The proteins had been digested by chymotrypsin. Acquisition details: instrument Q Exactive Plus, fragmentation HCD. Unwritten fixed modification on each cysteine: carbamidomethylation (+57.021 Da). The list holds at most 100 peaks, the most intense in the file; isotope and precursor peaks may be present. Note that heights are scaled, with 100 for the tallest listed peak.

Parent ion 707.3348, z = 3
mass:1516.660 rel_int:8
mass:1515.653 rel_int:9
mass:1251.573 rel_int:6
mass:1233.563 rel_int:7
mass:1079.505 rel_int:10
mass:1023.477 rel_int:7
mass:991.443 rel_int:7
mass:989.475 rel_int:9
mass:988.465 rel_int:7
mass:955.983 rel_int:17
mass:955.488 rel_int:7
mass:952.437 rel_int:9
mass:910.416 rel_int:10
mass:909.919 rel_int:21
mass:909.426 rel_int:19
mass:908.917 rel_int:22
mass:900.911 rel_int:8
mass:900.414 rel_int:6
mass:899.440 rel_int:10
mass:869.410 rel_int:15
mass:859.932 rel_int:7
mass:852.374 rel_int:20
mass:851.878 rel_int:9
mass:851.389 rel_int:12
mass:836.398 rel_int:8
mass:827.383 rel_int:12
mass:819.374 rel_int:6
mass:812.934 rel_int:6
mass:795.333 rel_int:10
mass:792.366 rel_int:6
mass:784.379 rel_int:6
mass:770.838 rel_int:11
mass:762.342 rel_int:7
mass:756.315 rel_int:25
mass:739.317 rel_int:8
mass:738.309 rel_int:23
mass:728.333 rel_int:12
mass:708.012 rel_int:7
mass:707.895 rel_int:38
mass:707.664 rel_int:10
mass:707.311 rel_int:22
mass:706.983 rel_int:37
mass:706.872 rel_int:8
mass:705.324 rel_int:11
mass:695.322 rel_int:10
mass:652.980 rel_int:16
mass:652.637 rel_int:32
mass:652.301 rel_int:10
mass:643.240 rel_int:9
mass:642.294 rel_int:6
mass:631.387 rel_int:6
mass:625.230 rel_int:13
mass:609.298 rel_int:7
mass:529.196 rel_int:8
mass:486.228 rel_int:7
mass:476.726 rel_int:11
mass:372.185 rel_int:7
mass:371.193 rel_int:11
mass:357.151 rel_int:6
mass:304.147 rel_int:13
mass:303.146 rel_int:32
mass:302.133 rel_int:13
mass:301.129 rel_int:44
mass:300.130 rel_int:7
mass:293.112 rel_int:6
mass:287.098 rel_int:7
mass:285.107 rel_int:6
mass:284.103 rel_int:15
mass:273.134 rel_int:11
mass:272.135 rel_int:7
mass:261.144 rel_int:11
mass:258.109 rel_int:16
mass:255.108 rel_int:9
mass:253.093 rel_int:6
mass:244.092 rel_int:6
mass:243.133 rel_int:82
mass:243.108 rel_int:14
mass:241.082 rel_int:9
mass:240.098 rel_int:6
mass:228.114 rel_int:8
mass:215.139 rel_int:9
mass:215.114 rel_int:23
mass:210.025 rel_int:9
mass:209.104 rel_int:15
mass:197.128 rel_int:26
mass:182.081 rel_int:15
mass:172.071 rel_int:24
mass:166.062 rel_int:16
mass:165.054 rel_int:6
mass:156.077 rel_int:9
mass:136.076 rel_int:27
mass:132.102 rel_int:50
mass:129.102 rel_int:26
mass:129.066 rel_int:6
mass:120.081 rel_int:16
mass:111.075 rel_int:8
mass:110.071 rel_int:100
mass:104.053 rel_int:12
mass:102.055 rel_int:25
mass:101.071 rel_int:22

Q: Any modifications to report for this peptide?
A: No, none.

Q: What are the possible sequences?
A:
- GGGAGGGDGGILTANEKSTMQEL, 99%

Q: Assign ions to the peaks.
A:
- 101.071: Imm-Q
- 102.055: Imm-E
- 104.053: Imm-M
- 132.102: y1
- 172.071: b3
- 215.114: a4
- 243.108: b4
- 243.133: y2-H2O
- 261.144: y2
- 272.135: a5
- 287.098: internal GGGD
- 300.130: b5
- 357.151: b6
- 371.193: y3-H2O
- 372.185: internal NEK
- 529.196: b8
- 625.230: b10-H2O
- 643.240: b10
- 738.309: b11-H2O
- 739.317: b11-H2O isotope
- 792.366: b19-NH3++
- 851.389: b12-H2O
- 869.410: b12
- 952.437: b13-H2O
- 1023.477: b14-H2O
- 1079.505: y9
- 1233.563: y11-H2O
- 1251.573: y11

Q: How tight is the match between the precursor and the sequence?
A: Taking 707.3357 as the calculated m/z, the error equals -1.2 ppm.

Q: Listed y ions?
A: y1, y2, y9 and y11.

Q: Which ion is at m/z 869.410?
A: The identity of the m/z 869.410 peak is b12: the first 12 residues (GGGAGGGDGGIL), charge 1+.